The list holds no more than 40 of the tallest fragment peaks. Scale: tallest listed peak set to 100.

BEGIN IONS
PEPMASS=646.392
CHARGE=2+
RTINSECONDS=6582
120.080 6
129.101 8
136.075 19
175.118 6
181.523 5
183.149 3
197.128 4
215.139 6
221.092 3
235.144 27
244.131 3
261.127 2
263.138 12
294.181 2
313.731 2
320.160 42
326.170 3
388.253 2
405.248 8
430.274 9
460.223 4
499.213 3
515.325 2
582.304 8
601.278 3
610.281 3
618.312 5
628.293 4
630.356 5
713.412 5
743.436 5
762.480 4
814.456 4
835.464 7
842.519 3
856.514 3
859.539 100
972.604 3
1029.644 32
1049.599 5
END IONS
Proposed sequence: VYGLPTLILFR
Probability correct: 99%
Other possibilities: none close
Modifications: none
Formula: C64H102N14O14
Calculated mass: 1290.7700 Da
Matched intensity: 72%
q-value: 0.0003
Protein match: Thioredoxin domain-containing protein (KIW84_066294, A0A9D5ABD9)
Position in protein: 138-148
Protein's organism: Pisum sativum
Assignments: 859.539 = y7, 320.160 = b3, 1029.644 = y9, 235.144 = a2, 136.075 = immonium Y, 263.138 = b2, 430.274 = y7²⁺, 175.118 = y1, 120.080 = immonium F, 215.139 = int. TL, 762.480 = y6, 197.128 = int. TL-H2O, 221.092 = int. YG, 842.519 = y7-NH3, 515.325 = y9²⁺

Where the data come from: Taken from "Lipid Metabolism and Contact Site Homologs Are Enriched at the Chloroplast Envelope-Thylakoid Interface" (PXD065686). Source organism: Lathyrus oleraceus. Recorded for this sample: material: chloroplast membrane fraction; extract: sucrose gradient membrane fraction, in-gel tryptic digest. Peptides were generated by digestion with trypsin. Instrument = Orbitrap Eclipse.